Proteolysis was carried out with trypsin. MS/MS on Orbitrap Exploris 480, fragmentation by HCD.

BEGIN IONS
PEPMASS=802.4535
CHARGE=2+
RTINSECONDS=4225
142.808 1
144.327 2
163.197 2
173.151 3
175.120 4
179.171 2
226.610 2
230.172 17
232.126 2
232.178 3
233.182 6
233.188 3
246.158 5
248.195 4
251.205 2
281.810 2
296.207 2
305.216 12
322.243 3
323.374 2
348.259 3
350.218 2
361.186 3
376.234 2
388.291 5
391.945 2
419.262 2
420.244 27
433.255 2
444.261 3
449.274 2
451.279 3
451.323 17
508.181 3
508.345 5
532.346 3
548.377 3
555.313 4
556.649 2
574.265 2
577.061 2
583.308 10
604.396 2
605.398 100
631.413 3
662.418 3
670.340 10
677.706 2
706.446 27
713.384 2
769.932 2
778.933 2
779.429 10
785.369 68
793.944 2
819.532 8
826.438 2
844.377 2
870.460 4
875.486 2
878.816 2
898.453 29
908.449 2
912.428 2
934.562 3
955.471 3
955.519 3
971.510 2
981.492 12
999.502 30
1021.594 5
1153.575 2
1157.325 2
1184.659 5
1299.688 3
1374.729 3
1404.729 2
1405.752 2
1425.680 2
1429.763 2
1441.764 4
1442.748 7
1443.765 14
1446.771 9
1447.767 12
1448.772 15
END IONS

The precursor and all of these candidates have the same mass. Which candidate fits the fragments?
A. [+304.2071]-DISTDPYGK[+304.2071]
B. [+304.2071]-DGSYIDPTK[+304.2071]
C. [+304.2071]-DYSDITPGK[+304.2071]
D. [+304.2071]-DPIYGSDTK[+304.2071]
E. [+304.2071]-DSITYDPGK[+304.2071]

(C)

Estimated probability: 99%
Interpreted peaks: cleaved tag at 305.216, b1 at 420.244, y1 at 451.323, y2 at 508.345, a2 at 555.313, b2 at 583.308, y3 at 605.398, b3 at 670.340, y4 at 706.446, b4 at 785.369, prec-NH3²⁺ at 793.944, y5 at 819.532, a5 at 870.460, b5 at 898.453, y6 at 934.562, a6 at 971.510, b6-H2O at 981.492, b6 at 999.502, y7 at 1021.594, b8 at 1153.575, y8 at 1184.659